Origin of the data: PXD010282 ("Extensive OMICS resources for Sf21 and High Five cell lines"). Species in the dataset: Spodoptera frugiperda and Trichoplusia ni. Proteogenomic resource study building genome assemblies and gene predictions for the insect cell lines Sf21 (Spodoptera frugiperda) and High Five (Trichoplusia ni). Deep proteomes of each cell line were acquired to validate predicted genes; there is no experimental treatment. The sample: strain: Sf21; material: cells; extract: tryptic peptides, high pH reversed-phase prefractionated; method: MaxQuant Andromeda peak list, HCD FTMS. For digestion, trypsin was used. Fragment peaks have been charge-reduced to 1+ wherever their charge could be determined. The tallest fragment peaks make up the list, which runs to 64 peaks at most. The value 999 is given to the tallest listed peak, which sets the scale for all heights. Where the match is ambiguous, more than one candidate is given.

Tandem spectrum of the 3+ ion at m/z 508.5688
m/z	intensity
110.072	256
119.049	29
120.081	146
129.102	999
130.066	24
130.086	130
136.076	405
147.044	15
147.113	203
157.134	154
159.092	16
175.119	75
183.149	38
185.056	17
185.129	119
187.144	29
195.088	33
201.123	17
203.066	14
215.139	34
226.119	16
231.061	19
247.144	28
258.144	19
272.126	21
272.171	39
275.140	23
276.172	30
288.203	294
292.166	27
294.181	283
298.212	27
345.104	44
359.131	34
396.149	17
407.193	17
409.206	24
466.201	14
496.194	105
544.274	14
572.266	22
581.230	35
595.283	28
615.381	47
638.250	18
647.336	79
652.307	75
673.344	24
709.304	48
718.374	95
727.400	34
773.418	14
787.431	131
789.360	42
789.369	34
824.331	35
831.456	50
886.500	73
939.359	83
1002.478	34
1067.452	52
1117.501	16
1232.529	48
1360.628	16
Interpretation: YKDDGGVHGWDFK [99%]
Mods: none | Molecular formula: C70H94N18O21 | Error: +0.3 ppm | Backbone bonds with an ion: 10 of 12 | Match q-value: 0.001 | Protein's organism: Spodoptera frugiperda | Residues whose order the peaks leave open: G5-V7
Assigned peaks: imm(H) = 110.072; imm(F) = 120.081; y1-H2O = 129.102; y1-NH3 = 130.086; imm(Y) = 136.076; y1 = 147.113; imm(W) = 159.092; b2-NH3 = 275.140; y2-H2O = 276.172; b2 = 292.166; y2 = 294.181; internal-DDGG = 345.104; b3 = 407.193; y3 = 409.206; internal-HGWD = 496.194; y4 = 595.283; y5 = 652.307; y6 = 789.369; y9 = 1002.478; y10 = 1117.501; y11 = 1232.529; y12 = 1360.628